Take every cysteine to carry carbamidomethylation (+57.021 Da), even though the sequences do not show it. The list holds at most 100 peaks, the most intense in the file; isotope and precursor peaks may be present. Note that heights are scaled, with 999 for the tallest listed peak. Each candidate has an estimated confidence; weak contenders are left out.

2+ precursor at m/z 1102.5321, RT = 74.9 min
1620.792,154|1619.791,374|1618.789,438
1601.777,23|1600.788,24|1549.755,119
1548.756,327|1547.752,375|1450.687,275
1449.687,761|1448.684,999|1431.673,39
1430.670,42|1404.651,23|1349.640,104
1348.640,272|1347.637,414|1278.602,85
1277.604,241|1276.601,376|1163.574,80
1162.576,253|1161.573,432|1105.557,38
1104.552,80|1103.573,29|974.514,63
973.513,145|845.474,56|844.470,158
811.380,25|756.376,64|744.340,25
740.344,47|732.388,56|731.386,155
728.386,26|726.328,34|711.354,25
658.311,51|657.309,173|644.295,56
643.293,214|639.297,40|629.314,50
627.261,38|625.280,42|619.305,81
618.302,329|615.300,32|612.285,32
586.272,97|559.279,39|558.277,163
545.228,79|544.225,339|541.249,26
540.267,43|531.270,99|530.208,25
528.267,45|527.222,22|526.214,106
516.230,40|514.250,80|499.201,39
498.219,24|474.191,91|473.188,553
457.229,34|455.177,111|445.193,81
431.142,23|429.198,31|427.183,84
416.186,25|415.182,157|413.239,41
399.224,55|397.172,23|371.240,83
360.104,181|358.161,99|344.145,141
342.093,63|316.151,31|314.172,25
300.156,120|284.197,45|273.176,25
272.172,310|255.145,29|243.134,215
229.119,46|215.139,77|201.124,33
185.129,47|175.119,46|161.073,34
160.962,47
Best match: IEDDIAVTADGMELLSCVPR
Estimated probability: 0.99
Molecular formula: C92H154N24O34S2 | Theoretical neutral mass: 2203.0501 Da | Mass error: -0.2 ppm | Cleavages seen: 18 of 19 | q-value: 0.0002 | Residues the ladder does not order: I1-E2
Ion assignments:
  175.119 y1
  185.129 IA internal
  201.124 VT internal
  215.139 a2
  229.119 DI internal
  243.134 b2
  255.145 y2-NH3
  272.172 y2
  273.176 y2 isotope
  284.197 IAV internal
  300.156 DIA internal
  342.093 EDD-H2O internal
  344.145 DDI internal
  358.161 b3
  360.104 EDD internal
  371.240 y3
  399.224 DIAV internal
  415.182 DDIA internal
  416.186 DDIA internal isotope
  445.193 a4
  455.177 b4-H2O
  473.188 b4
  474.191 b4 isotope
  531.270 y4
  558.277 a5
  559.279 a5 isotope
  586.272 b5
  618.302 y5
  619.305 y5 isotope
  629.314 a6
  639.297 b6-H2O
  657.309 b6
  658.311 b6 isotope
  728.386 a7
  731.386 y6
  732.388 y6 isotope
  756.376 b7
  844.470 y7
  845.474 y7 isotope
  973.513 y8
  974.514 y8 isotope
  1104.552 y9
  1105.557 y9 isotope
  1161.573 y10
  1162.576 y10 isotope
  1163.574 y10 2nd isotope
  1276.601 y11
  1277.604 y11 isotope
  1278.602 y11 2nd isotope
  1347.637 y12
  1348.640 y12 isotope
  1349.640 y12 2nd isotope
  1430.670 y13-H2O
  1431.673 y13-H2O isotope
  1448.684 y13
  1449.687 y13 isotope
  1450.687 y13 2nd isotope
  1547.752 y14
  1548.756 y14 isotope
  1549.755 y14 2nd isotope
  1600.788 y15-H2O
  1618.789 y15
  1619.791 y15 isotope
  1620.792 y15 2nd isotope

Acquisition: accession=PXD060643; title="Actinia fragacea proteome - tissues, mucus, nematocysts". Sample species: Actinia fragacea. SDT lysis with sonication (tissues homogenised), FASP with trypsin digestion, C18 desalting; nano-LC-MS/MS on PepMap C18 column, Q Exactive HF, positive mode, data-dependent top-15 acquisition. Sample conditions: extract: SDT buffer protein extract, trypsin digest. Enzymatic digestion was performed using trypsin. Fragmentation: HCD; instrument: Q Exactive HF.